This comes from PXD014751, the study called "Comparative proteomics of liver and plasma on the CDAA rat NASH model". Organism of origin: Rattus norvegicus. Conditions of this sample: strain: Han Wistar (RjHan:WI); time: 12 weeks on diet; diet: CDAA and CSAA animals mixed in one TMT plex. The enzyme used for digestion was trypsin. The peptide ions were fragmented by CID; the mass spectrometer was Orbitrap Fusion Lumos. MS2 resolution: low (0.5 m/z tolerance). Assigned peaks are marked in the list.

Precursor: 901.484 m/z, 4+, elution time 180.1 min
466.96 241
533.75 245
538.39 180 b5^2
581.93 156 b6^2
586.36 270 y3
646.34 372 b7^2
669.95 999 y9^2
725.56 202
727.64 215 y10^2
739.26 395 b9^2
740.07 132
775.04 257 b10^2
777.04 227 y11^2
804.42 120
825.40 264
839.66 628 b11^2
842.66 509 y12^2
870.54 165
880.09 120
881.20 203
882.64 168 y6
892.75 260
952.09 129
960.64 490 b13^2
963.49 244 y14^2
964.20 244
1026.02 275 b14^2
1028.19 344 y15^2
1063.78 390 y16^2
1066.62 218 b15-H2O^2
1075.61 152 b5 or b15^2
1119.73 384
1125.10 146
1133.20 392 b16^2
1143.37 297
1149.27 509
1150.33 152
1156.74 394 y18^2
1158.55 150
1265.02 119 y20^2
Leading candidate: (+229.16)-K(+229.16)LNFNSEGEAEELMVDNWRPAQPLK(+229.16)
Estimated confidence: very strong
Molecular formula: C152[13C]12H259N38[15N]3O47S
Matched intensity: 65%
Bond coverage: 12 of 24